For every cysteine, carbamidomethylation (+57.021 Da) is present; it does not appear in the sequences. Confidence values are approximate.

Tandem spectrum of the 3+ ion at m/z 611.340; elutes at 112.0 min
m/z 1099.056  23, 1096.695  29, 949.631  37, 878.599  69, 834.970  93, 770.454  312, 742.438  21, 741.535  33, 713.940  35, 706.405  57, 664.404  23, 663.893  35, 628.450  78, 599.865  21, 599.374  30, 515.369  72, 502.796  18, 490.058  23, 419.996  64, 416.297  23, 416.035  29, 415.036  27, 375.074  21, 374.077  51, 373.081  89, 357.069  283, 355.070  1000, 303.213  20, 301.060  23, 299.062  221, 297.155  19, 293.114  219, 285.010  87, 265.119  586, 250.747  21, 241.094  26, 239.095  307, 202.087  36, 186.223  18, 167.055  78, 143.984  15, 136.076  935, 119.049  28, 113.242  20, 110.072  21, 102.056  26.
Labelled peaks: 102.056 [imm(E)], 110.072 [imm(H)], 136.076 [imm(Y)], 265.119 [a2], 293.114 [b2], 303.213 [y2], 416.297 [y3], 515.369 [y4], 599.374 [y10++], 628.450 [y5], 663.893 [y11++], 741.535 [y6], 770.454 [y14++], 834.970 [y15++], 878.599 [y7], 949.631 [y8], 1096.695 [y9]
Rank 1: YEGGVETFAHLIVLRK, probability 99%
Elemental formula: C85H134N22O23 | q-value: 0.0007 | From protein: Alpha-1-acid glycoprotein 1 (Orm1, Q60590) | Neutral mass: 1830.998 Da

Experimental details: The study covers Homo sapiens and Mus musculus. Sample conditions: material: cerebrospinal fluid. The protease here was trypsin. For these measurements the instrument was Q Exactive and fragmentation was done by HCD.